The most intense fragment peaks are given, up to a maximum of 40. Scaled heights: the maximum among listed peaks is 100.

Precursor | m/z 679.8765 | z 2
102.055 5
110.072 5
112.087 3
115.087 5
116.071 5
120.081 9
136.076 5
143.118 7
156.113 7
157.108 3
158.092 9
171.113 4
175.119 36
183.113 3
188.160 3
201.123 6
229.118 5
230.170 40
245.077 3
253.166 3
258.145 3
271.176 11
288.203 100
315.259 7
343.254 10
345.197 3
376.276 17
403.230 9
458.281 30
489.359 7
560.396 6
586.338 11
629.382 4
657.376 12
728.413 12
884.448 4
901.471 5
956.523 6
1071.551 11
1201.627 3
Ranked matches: {"(+229.16)-LDQAALDDLR": "99%"}
PTMs: a TMT 6/10/11-plex tag on the N-terminus
Theoretical neutral mass: 1357.7404 Da
Precursor error: -1.5 ppm
Bonds covered: 8 of 9
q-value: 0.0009
From protein: Limbin (Evc2, Q8K1G2)
Protein's organism: Mus musculus
Precursor neutral mass: 1357.738 Da
Matched peaks: 112.087 is imm R-NH3 | 157.108 is y1-H2O | 158.092 is y1-NH3 | 175.119 is y1 | 201.123 is LD-CO internal | 229.118 is LD internal | 230.170 is cleaved tag | 271.176 is y2-NH3 | 288.203 is y2 | 315.259 is a1 | 343.254 is b1 | 403.230 is y3 | 458.281 is b2 | 586.338 is b3 | 629.382 is a4 | 657.376 is b4 | 728.413 is b5 | 884.448 is y8-NH3 | 901.471 is y8 | 956.523 is b7 | 1071.551 is b8

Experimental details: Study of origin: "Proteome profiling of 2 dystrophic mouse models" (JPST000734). Biological source: Mus musculus. Conditions of this sample: strain: C57BL/6 background; material: tibialis anterior muscle; health: mixed: healthy and Duchenne muscular dystrophy models; time: 16 weeks of age; multiplexed genotypes: wild type, mdx, mdx52 (3 mice each); fraction: IEF fraction 07. Protein cleavage by trypsin. Instrument: Q Exactive; fragmentation: HCD.